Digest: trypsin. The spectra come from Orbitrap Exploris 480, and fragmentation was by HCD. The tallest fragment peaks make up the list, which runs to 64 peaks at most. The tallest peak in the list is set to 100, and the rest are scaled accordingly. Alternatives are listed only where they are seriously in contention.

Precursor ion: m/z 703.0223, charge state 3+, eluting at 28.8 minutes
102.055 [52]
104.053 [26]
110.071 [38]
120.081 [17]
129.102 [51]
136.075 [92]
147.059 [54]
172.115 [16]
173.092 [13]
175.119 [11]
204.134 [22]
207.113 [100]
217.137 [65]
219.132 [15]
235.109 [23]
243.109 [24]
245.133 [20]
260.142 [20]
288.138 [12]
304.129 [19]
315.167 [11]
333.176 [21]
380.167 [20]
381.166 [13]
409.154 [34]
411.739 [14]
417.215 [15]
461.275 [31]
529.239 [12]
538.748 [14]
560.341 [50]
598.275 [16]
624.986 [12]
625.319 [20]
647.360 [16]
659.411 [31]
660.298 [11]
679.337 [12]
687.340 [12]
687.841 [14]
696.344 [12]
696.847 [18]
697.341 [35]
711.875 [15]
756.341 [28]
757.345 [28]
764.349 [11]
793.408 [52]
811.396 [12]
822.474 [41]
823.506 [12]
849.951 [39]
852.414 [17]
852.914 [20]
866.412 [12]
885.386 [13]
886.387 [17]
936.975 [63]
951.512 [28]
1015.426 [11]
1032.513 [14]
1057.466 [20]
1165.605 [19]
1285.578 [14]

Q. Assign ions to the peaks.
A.
y2	204.134
y3	333.176
y4	461.275
y5	560.341
y6	659.411
y7	822.474
y7²⁺	411.739
y8	951.512
y10	1165.605
y11²⁺	647.360
y12²⁺	711.875
y13²⁺	793.408
y14²⁺	849.951
y15²⁺	936.975
y15³⁺	624.986
y16³⁺	679.337
b2	235.109
b3	409.154
b8	1057.466
b8²⁺	529.239
b10	1285.578
y1-H2O	129.102
y3-H2O	315.167
a2	207.113
p-NH3³⁺	697.341
internal C[Propionamide]I-CO	260.142
internal C[Propionamide]I	288.138
Imm-E	102.055
Imm-Y	136.075
y15³⁺ 13C	625.319

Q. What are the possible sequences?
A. AYC[Propionamide]IYEKDVEYVVKEGK
P(correct): 90%